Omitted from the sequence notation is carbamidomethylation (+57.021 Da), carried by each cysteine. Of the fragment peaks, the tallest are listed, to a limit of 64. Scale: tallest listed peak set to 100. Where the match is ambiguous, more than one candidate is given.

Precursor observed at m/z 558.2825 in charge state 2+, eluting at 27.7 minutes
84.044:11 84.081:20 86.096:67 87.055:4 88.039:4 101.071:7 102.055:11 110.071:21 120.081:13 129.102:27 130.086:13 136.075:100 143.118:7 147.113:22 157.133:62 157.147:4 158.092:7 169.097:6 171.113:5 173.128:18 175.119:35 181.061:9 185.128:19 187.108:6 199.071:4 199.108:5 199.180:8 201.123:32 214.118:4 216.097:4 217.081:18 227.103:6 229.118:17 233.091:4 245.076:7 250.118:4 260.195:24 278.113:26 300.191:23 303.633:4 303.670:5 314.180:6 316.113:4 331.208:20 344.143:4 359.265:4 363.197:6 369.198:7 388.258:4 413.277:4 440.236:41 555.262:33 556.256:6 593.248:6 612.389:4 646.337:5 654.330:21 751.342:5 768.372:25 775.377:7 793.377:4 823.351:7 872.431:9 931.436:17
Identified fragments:
y1 +R: 175.12
y3 +GH: 369.20
y4 +A: 440.24
y5 +D: 555.26
y6 +V: 654.33
y7 +N: 768.37
y8 +Y: 931.44
b2 +AL: 185.13
y1-NH3: 158.09
y7-NH3: 751.34
a2: 157.13
internal-NV: 214.12
internal-YN-CO: 250.12
internal-YN: 278.11
L/I immonium: 86.10
N immonium: 87.06
D immonium: 88.04
H immonium: 110.07
Y immonium: 136.08
Peptide: ALYNVDAGHR (firm)
Modifications: none; Calculated mass: 1114.5520 Da; Protein: Prohibitin 1 (PHB1, P35232); Position in protein: 26-35

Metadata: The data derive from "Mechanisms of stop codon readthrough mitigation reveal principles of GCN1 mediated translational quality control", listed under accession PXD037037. Species in the dataset: Caenorhabditis elegans and Homo sapiens. Cleavage enzyme: trypsin. Peptides were fragmented with HCD and the spectra were recorded on Q Exactive HF.